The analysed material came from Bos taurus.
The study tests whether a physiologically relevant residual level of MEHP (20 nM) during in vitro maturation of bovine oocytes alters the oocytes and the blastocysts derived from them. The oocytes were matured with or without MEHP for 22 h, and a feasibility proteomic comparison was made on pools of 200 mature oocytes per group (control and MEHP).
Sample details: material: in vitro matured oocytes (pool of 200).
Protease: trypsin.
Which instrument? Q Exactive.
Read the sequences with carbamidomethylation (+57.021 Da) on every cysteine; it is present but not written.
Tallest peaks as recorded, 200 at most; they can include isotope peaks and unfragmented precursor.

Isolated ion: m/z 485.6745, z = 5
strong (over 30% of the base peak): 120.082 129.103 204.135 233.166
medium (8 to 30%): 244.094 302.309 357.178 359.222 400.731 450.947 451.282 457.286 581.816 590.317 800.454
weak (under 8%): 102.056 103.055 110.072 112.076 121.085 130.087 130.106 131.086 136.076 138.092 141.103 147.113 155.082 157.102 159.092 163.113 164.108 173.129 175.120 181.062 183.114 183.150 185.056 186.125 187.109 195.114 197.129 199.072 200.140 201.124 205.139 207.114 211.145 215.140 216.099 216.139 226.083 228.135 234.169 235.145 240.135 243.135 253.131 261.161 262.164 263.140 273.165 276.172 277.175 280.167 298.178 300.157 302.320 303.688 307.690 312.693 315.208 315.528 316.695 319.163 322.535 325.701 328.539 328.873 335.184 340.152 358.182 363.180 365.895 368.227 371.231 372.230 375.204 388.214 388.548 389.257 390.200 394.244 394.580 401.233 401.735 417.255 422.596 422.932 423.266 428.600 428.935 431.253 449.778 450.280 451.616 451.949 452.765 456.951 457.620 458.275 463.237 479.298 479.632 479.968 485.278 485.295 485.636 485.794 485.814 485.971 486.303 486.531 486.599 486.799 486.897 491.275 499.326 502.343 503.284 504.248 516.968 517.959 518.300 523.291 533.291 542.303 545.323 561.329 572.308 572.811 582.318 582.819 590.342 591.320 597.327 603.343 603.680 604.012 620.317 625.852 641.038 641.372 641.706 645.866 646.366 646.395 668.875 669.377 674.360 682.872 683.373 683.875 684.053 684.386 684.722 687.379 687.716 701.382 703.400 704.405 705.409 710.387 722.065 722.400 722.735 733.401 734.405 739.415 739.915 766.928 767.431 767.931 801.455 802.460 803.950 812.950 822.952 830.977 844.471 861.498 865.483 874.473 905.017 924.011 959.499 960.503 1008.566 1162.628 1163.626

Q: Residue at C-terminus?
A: Lysine [K].

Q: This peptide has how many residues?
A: It has 22 residues.

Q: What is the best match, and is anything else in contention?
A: FINEIFKIEKPGAHPLSLADGK
Probability: 0.99

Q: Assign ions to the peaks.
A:
102.06: imm E
110.07: imm H
120.08: imm F
121.09: imm F M+1
129.10: y1-H2O
130.09: y1-NH3
130.11: y1-H2O M+1
147.11: y1
155.08: internal PG
173.13: internal LS-CO
183.11: internal LS-H2O
183.15: internal PL-CO
186.13: y2-H2O
187.11: y2-NH3
200.14: internal IN-CO
201.12: internal LS
204.14: y2
205.14: y2 M+1
211.15: internal PL
215.14: internal EI-CO
216.10: internal NE-CO
226.08: internal NE-H2O
228.14: internal IN
233.17: a2
234.17: a2 M+1
243.14: internal EI
244.09: internal NE
261.16: b2
262.16: b2 M+1
276.17: internal FK
277.18: internal FK M+1
280.17: internal PLS-H2O
298.18: internal PLS
300.16: internal LAD
319.16: y3
357.18: internal INE
358.18: internal INE M+1
363.18: internal PGAH
371.23: internal KIE
375.20: b3
388.21: y12+++
388.55: y12+++ M+1
389.26: internal IFK
390.20: y4
400.73: y8++
401.23: y8++ M+1
401.74: y8++ M+2
499.33: internal KIEK
502.34: internal IFKI
503.28: y5
504.25: b4
518.30: internal EIFK
533.29: y11++
542.30: b14+++
572.31: y6-H2O
581.82: y12++
582.32: y12++ M+1
582.82: y12++ M+2
590.32: y6
591.32: y6 M+1
597.33: internal PLSLAD
603.34: y17+++
603.68: y17+++ M+1
604.01: y17+++ M+2
641.04: y18+++
645.87: y13++
646.37: y13++ M+1
684.05: y19+++
684.39: y19+++ M+1
684.72: y19+++ M+2
701.38: y14-H2O++
703.40: y7
704.41: y7 M+1
705.41: y7 M+2
710.39: y14++
722.07: y20+++
722.40: y20+++ M+1
722.74: y20+++ M+2
766.93: y15++
767.43: y15++ M+1
767.93: y15++ M+2
800.45: y8
801.46: y8 M+1
802.46: y8 M+2
803.95: b14-H2O++
812.95: b14++
830.98: y16++
1162.63: y12
1163.63: y12 M+1

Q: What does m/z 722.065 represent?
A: The ion at m/z 722.065 is y20+++, corresponding to the last 20 residues (NEIFKIEKPGAHPLSLADGK), charge 3+.

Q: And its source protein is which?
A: E3 ubiquitin-protein ligase UHRF (UHRF2, F1MFX7), residues 302 to 323.

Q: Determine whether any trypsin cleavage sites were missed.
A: It contains 1, located after K7.